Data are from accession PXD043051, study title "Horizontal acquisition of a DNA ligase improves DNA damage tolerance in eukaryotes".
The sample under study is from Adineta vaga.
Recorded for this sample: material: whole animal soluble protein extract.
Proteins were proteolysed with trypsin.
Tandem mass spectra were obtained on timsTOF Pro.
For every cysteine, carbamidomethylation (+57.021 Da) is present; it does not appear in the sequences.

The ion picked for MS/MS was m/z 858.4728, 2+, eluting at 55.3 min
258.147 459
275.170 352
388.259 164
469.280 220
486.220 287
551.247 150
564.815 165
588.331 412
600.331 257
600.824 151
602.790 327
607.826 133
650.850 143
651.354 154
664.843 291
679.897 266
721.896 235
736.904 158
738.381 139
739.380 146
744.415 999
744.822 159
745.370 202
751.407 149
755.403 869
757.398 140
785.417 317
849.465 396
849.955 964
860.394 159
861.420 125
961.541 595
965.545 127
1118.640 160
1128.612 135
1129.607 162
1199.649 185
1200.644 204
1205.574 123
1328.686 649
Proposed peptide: IDEQLRPLYAELQK
Probability correct: 0.65
Lower-ranked matches: IDEQIRPLYAELQK (confidence 0.35)
I/L variants: identical fragment masses.
Precursor neutral mass: 1714.931 Da
Matched peaks for the first candidate:
y(2)-NH3: 258.147
y(2): 275.170
y(3): 388.259
b(4): 486.220
b(9)(2+): 564.815
y(5): 588.331
b(10)(2+): 600.331
b(11)(2+): 664.843
y(11)(2+): 679.897
b(6)-NH3: 738.381
y(12)(2+): 744.415
y(6): 751.407
b(6): 755.403
b(13)(2+): 785.417
precursor-H2O(2+): 849.465
precursor-NH3(2+): 849.955
y(8): 961.541
b(8): 965.545
b(9): 1128.612
b(9) isotope: 1129.607
b(10): 1199.649
b(10) isotope: 1200.644
b(11): 1328.686